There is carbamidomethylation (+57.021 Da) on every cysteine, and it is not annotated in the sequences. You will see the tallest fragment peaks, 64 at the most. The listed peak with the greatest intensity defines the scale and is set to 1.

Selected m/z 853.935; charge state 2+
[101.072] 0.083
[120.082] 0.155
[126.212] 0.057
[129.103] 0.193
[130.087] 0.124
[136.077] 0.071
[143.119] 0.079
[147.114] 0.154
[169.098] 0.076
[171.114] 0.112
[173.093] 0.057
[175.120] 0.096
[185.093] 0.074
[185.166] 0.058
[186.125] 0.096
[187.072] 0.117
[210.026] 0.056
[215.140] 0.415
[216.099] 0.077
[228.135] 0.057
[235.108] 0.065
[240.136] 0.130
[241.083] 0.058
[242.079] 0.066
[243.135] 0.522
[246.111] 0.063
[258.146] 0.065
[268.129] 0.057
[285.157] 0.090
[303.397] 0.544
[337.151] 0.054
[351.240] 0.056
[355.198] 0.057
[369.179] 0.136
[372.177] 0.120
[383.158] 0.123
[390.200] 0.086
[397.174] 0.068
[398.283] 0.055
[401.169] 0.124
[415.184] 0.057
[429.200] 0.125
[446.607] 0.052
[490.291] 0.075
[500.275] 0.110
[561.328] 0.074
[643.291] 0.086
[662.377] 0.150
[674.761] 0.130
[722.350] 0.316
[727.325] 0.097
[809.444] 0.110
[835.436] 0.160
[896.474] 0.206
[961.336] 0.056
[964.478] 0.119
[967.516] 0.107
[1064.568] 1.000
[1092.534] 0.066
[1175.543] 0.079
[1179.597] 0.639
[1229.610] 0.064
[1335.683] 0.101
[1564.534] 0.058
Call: LEEGVDPASFTAETLK
Confidence: confident
Chemical formula: C75H119N17O28
Theoretical neutral mass: 1705.8410 Da
Cleavages seen: 12 of 15
Source protein: Medium-chain acyl-CoA ligase ACSF2, mitochondrial (Acsf2, Q9VMR6)
Position in protein: 527-542
Species: Drosophila melanogaster
Observed mass: 1705.855 Da
Annotation:
mz,ion
147.11,y1
490.29,y4
561.33,y5
662.38,y6
809.44,y7
896.47,y8
967.52,y9
1064.57,y10
1179.60,y11
1335.68,y13
243.14,b2
372.18,b3
429.20,b4
643.29,b6
129.10,y1-H2O
130.09,y1-NH3
215.14,a2
169.10,int PA
173.09,int TA
187.07,int EG
235.11,int SF
369.18,int GVDP
401.17,int EGVD
415.18,int EEGV
120.08,immonium F

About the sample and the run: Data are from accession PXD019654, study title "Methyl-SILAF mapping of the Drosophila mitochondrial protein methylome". Sample: Drosophila melanogaster. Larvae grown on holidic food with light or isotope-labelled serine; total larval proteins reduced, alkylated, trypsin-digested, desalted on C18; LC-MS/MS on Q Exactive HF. The digestion used trypsin. Ion dissociation was performed by HCD.